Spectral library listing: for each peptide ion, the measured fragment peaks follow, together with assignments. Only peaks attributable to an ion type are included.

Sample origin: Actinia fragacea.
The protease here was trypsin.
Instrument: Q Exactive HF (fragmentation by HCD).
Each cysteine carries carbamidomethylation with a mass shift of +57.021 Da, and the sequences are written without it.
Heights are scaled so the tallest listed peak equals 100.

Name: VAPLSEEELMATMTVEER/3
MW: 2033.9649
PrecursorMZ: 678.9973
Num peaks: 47
102.055 11 immonium E
104.053 79 immonium M
143.118 31 a(2)
158.093 9 y(1)-NH3
171.113 23 b(2)
173.129 8 internal LS-CO
175.119 27 y(1)
183.150 30 internal PL-CO
201.124 10 internal LS
205.101 15 internal TM-CO
211.145 25 internal PL
215.140 5 internal EL-CO
217.082 13 internal SE
229.119 6 internal VE
233.096 9 internal TM
241.083 6 internal EE-H2O
243.134 6 internal EL
245.132 6 internal LM
259.093 6 internal EE
268.166 5 b(3)
280.166 7 internal PLS-H2O
298.178 6 internal PLS
304.161 31 y(2)
372.178 6 internal EEL
381.252 7 b(4)
424.203 5 y(7)-H2O++
427.219 9 internal PLSE
433.204 28 y(3)
475.167 8 internal SEEE
525.244 6 y(9)-H2O++
532.273 37 y(4)
556.263 17 internal PLSEE
615.310 5 y(5)-H2O
633.321 100 y(5)
685.305 35 internal PLSEEE
726.368 5 b(7)
746.349 7 y(6)-H2O
764.360 56 y(6)
847.396 8 y(7)-H2O
855.409 15 b(8)
865.409 74 y(7)
918.435 29 y(8)-H2O
936.444 55 y(8)
968.494 21 b(9)
1049.474 18 y(9)-H2O
1067.485 23 y(9)
1180.574 7 y(10)
Confidence: 0.99

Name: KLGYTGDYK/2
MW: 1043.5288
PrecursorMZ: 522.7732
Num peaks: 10
101.108 5 a(1)
129.103 100 y(1)-H2O
130.087 19 y(1)-NH3
136.076 35 immonium Y
147.113 38 y(1)
310.177 33 y(2)
462.267 12 b(4)
735.368 15 b(7)
746.333 8 y(6)
916.439 16 y(8)
Confidence: 0.98

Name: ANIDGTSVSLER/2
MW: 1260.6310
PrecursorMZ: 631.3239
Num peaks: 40
102.055 3 immonium E
131.082 2 internal GT-CO
141.066 11 internal GT-H2O
158.093 7 a(2)
159.077 3 internal GT
169.061 19 b(2)-NH3
173.129 2 internal SL-CO
175.119 15 y(1)
183.113 2 internal SL-H2O
186.088 100 b(2)
200.140 8 internal NI-CO
201.124 4 internal SL
228.135 5 internal NI
229.119 6 internal ID
271.177 5 a(3)
282.146 4 b(3)-NH3
287.135 2 y(2)-NH3
299.172 8 b(3)
304.162 4 y(2)
343.162 2 internal NID
397.173 5 b(4)-NH3
400.220 1 y(3)-NH3
414.199 3 b(4)
417.246 3 y(3)
454.194 2 b(5)-NH3
473.236 2 y(9)-H2O++
487.252 2 y(4)-NH3
504.278 22 y(4)
529.778 1 y(10)-H2O++
572.268 1 b(6)
603.346 12 y(5)
622.811 2 p-NH3++
690.378 33 y(6)
791.426 15 y(7)
830.438 6 y(8)-H2O
848.447 68 y(8)
945.462 12 y(9)-H2O
963.474 92 y(9)
1058.550 3 y(10)-H2O
1076.561 25 y(10)
Confidence: 0.99